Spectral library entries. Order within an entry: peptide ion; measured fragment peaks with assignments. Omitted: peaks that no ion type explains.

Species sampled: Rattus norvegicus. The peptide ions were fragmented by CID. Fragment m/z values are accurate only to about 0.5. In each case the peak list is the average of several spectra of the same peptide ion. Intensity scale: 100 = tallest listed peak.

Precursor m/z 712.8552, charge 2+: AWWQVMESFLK
258.2(27)[b2] 407.3(32)[y3] 444.2(15)[b3] 494.3(61)[y4] 495.4(14)[y4 M+1]
572.3(13)[b4] 584.4(72)[y9(2+)] 623.2(46)[y5] 624.3(12)[y5 M+1] 654.3(22)[b5-NH3]
671.3(69)[b5] 672.3(24)[b5 M+1] 704.0(43)[prec-H2O(2+)] 754.3(100)[y6] 755.3(35)[y6 M+1]
802.3(35)[b6] 803.3(14)[b6 M+1] 853.4(51)[y7] 854.5(18)[y7 M+1] 931.3(52)[b7]
932.3(22)[b7 M+1] 981.4(49)[y8] 982.4(24)[y8 M+1] 1018.3(35)[b8] 1019.2(11)[b8 M+1]
1165.3(12)[b9] 1167.4(100)[y9] 1168.4(55)[y9 M+1] 1278.3(46)[b10] 1279.3(31)[b10 M+1]
Est. probability: 0.99

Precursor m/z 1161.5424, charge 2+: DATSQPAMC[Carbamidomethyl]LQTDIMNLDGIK
485.2(11)[b5-H2O] 659.6(14)[y6] 784.5(13)[b8-H2O] 790.4(32)[y7] 802.4(11)[b8]
903.6(14)[y8] 910.8(100)[y16(2+)] 974.6(15)[y17(2+)] 1018.3(26)[y18(2+) or y9] 1068.8(13)[y19(2+)]
1119.6(28)[y10] 1229.6(10)[y11-H2O] 1247.6(12)[y11] 1360.8(20)[y12] 1520.7(44)[y13]
1521.7(20)[y13 M+1] 1651.9(21)[y14] 1801.9(11)[y16-H2O] 1819.9(83)[y16] 1821.0(45)[y16 M+1]
1890.8(11)[b17]
Est. probability: 0.99

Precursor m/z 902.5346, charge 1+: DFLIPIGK
396.2(9)[y4-H2O] 397.3(2)[y4-H2O M+1] 414.3(100)[y4] 415.3(15)[y4 M+1] 489.2(4)[b4]
527.3(6)[y5] 528.3(1)[y5 M+1] 586.2(4)[b5] 640.4(3)[y6] 641.5(1)[y6 M+1]
699.3(4)[b6] 700.3(2)[b6 M+1] 756.3(2)[b7] 787.4(15)[y7] 788.5(5)[y7 M+1]
884.4(7)[prec-H2O]
Est. probability: 0.99